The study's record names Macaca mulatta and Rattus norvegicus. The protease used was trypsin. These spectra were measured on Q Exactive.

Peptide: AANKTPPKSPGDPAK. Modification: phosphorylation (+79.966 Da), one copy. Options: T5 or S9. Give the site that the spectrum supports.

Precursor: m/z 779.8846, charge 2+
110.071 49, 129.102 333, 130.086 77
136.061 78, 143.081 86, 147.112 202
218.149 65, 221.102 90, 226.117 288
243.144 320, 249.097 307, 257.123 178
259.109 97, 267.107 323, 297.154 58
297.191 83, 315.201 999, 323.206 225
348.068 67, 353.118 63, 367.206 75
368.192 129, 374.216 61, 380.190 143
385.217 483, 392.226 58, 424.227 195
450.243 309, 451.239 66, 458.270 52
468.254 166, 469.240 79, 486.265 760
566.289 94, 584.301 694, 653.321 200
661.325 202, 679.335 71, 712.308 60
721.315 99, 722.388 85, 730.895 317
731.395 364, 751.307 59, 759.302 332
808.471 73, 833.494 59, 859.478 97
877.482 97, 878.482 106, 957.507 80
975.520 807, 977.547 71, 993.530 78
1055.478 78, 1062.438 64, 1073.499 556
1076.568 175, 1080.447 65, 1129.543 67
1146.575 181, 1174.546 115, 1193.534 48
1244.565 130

S9 accounts for b5 at 486.265, b8 at 808.471 and y10 at 1073.499, which T5 cannot do. The peptide is AANKTPPKS[Phospho]PGDPAK, with the modification on S9.

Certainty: 0.99
Explained peaks:
- y1, 147.112
- y2, 218.149
- y3, 315.201
- y6, 584.301
- y10, 1073.499
- y11, 1174.546
- b2, 143.081
- b3, 257.123
- b4, 385.217
- b5, 486.265
- b8, 808.471
- b11, 1129.543
- b12, 1244.565
- y1-H2O, 129.102
- y1-NH3, 130.086
- y3-H2O, 297.191
- y7-H3PO4, 653.321
- y10-H3PO4, 975.520
- y11-H3PO4, 1076.568
- b4-H2O, 367.206
- b4-NH3, 368.192
- b5-H2O, 468.254
- b5-NH3, 469.240
- b6-NH3, 566.289
- b9-H3PO4, 877.482
- b10-NH3, 1055.478
- b12-H3PO4, 1146.575
- a5, 458.270
- prec-H3PO4++, 730.895
- int(NK), 243.144
- int(PPK), 323.206
- prec-H3PO4++ 13C, 731.395
- b9-H3PO4 13C, 878.482